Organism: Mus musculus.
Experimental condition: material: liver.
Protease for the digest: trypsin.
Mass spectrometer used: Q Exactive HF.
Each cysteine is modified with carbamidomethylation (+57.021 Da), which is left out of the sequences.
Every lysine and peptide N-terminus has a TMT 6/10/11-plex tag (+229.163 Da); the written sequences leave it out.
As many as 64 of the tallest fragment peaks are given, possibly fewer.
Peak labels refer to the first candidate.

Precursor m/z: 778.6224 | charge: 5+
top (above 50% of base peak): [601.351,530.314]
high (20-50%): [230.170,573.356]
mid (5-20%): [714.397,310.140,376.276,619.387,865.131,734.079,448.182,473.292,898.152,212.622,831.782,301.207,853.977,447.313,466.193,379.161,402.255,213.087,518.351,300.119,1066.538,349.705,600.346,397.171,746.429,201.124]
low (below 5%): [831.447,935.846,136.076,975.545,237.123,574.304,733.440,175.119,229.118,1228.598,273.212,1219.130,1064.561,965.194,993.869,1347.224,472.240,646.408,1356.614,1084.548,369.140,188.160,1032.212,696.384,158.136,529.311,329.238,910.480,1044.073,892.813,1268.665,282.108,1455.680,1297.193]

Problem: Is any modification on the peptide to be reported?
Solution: No, there is none to report.

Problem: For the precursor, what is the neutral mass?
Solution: 3888.076 Da, obtained as 5 × (m/z − 1.00728).

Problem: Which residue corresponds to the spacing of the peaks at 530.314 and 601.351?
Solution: Gap: 71.037 | Match: alanine (A) | Residue mass: 71.037

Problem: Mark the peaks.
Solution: 376.276 y1; 447.313 y2; 518.351 y3; 646.408 y4; 733.440 y5; 619.387 y7²⁺; 853.977 y11²⁺; 975.545 y13²⁺; 1044.073 y14²⁺; 696.384 y14³⁺; 734.079 y15³⁺; 831.447 y17³⁺; 1297.193 y18²⁺; 865.131 y18³⁺; 898.152 y19³⁺; 935.846 y20³⁺; 993.869 y22³⁺; 1032.212 y23³⁺; 1064.561 y24³⁺; 301.207 b1; 402.255 b2; 473.292 b3; 530.314 b4; 601.351 b5; 910.480 b8; 1084.548 b10; 1066.538 b10-H2O; 273.212 a1; 573.356 a5; 201.124 internal SL; 213.087 internal PD; 282.108 internal PDS-H2O; 300.119 internal PDS; 310.140 internal PPD; 397.171 internal PPDS; 136.076 immonium Y; 230.170 intact tag; 831.782 y17³⁺ 13C

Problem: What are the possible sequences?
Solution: ATAGAPPDSSLVTYELHSRPEQDKFSQAAK
Probability: 0.99

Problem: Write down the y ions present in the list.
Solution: y1, y2, y3, y4, y5, y7, y11, y13, y14, y15, y17, y18, y19, y20, y22, y23 and y24.

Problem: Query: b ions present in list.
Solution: b1, b2, b3, b4, b5, b8 and b10.

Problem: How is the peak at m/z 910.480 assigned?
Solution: The peak at m/z 910.480 is the ion b8, which here means the first 8 residues (ATAGAPPD), charge 1+.